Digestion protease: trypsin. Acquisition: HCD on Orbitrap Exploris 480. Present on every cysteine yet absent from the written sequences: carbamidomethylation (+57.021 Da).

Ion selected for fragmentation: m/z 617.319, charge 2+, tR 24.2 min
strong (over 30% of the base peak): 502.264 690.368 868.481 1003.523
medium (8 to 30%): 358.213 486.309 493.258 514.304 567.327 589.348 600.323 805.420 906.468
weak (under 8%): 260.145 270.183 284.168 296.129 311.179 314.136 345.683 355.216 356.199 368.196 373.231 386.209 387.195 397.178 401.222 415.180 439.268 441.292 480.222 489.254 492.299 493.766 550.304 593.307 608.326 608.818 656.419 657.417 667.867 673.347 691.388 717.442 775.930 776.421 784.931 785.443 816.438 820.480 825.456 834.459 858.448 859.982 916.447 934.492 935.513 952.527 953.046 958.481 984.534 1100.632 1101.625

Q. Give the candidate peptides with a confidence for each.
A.
1) MVPTDTPGFIR | 0.99

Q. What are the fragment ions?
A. [(314.14, "int(PTD)"), (415.18, "int(PTDT)"), (492.30, "y4"), (493.26, "y9-18(2+)"), (502.26, "y9(2+)"), (589.35, "y5"), (805.42, "y7"), (906.47, "y8"), (1003.52, "y9")]

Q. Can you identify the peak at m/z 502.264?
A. That's y9(2+) at m/z 502.264, in other words the last 9 residues (PTDTPGFIR), charge 2+.

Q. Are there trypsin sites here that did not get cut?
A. There are none.

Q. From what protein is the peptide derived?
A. Cyclohexane-1-carbonyl-CoA dehydrogenase (MXAN_3797, Q1D5U4), residues 185 to 195.

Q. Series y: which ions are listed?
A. y4, y5, y7, y8 and y9.